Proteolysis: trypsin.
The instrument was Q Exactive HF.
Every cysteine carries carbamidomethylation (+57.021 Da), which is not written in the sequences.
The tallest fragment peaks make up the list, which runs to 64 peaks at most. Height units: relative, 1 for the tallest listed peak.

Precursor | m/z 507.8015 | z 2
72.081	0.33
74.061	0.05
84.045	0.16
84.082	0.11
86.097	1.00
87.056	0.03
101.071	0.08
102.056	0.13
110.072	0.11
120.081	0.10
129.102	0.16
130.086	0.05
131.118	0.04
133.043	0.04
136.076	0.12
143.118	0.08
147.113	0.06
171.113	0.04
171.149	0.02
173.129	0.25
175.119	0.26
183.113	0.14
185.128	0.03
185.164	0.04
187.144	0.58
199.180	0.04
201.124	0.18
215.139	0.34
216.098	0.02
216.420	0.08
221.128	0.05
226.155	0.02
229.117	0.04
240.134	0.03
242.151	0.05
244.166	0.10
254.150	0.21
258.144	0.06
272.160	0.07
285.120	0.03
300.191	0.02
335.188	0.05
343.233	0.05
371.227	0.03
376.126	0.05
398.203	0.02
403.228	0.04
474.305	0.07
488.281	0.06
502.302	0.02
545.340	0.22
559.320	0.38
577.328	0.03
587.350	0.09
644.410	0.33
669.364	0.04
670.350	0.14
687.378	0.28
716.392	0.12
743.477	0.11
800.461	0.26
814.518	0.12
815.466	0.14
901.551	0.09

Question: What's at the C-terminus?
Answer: Residue: arginine (R).

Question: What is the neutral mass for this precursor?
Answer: The expression (m/z − 1.00728) × 2 evaluates to 1013.588 Da.

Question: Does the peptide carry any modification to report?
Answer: No, none.

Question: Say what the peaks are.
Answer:
ion	m/z
imm(V)	72.081
a1	74.061
imm(Q-NH3)	84.045
imm(L/I)	86.097
imm(Q)	101.071
y1	175.119
a2	187.144
b2	215.139
int(LD)	229.117
int(IQ)	242.151
y6-H2O^2	335.188
y3	403.228
y4	502.302
y5	559.320
y6-H2O	669.364
y6-NH3	670.350
y6	687.378
y7	800.461

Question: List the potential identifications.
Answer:
1. TLIQGVLDR [confident]
Probably mixed in: LSAVVASVLR/2 at m/z 507.82, with b2 201.124, b3 272.160, b4 371.227, y4 474.305, y5 545.340, y6 644.410, y7 743.477, y8 814.518, y9 901.551